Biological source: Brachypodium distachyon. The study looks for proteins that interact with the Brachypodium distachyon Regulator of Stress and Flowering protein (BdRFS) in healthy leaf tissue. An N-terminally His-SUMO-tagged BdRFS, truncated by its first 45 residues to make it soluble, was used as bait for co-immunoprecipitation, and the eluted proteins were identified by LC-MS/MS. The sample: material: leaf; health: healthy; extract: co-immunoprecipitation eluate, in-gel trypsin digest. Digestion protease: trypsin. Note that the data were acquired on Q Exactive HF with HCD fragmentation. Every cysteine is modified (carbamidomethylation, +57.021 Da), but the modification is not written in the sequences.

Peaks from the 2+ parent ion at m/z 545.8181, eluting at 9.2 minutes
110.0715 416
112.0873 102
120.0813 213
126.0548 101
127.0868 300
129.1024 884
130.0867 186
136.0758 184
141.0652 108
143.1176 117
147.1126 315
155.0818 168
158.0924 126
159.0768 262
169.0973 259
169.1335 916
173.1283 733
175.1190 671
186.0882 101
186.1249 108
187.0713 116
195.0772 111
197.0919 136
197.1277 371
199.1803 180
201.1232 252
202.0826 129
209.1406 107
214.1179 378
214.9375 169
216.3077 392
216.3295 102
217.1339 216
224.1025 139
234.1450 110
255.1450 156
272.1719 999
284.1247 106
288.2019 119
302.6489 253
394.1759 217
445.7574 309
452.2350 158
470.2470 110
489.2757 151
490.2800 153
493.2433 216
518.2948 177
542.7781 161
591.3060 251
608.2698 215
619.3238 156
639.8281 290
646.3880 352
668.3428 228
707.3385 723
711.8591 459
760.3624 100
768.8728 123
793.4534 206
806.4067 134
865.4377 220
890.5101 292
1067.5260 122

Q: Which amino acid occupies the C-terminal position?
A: Arginine (R)

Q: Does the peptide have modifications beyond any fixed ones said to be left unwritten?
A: No, none.

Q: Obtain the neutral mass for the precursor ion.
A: 1089.622 Da, the result of (m/z minus 1.00728) times 2.

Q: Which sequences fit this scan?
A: ISPFKETIR
Confidence in the match: high, 99%

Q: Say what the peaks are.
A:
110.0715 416 unknown
112.0873 102 R-NH3 immonium
120.0813 213 F immonium
126.0548 101 unknown
127.0868 300 unknown
129.1024 884 unknown
130.0867 186 unknown
136.0758 184 unknown
141.0652 108 unknown
143.1176 117 unknown
147.1126 315 unknown
155.0818 168 unknown
158.0924 126 y1-NH3
159.0768 262 unknown
169.0973 259 unknown
169.1335 916 unknown
173.1283 733 a2
175.1190 671 y1
186.0882 101 unknown
186.1249 108 unknown
187.0713 116 unknown
195.0772 111 unknown
197.0919 136 unknown
197.1277 371 unknown
199.1803 180 unknown
201.1232 252 b2
202.0826 129 unknown
209.1406 107 unknown
214.1179 378 unknown
214.9375 169 unknown
216.3077 392 unknown
216.3295 102 unknown
217.1339 216 unknown
224.1025 139 unknown
234.1450 110 unknown
255.1450 156 unknown
272.1719 999 unknown
284.1247 106 unknown
288.2019 119 y2
302.6489 253 unknown
394.1759 217 unknown
445.7574 309 y7(2+)
452.2350 158 unknown
470.2470 110 unknown
489.2757 151 y8(2+)
490.2800 153 unknown
493.2433 216 unknown
518.2948 177 y4
542.7781 161 unknown
591.3060 251 unknown
608.2698 215 unknown
619.3238 156 unknown
639.8281 290 unknown
646.3880 352 y5
668.3428 228 unknown
707.3385 723 unknown
711.8591 459 unknown
760.3624 100 unknown
768.8728 123 unknown
793.4534 206 y6
806.4067 134 unknown
865.4377 220 unknown
890.5101 292 y7
1067.5260 122 unknown

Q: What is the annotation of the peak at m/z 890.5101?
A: Peak m/z 890.5101 -> y7: the last 7 residues (PFKETIR), charge 1+.

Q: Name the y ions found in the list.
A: y1, y2, y4, y5, y6, y7 and y8.

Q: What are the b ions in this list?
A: b2.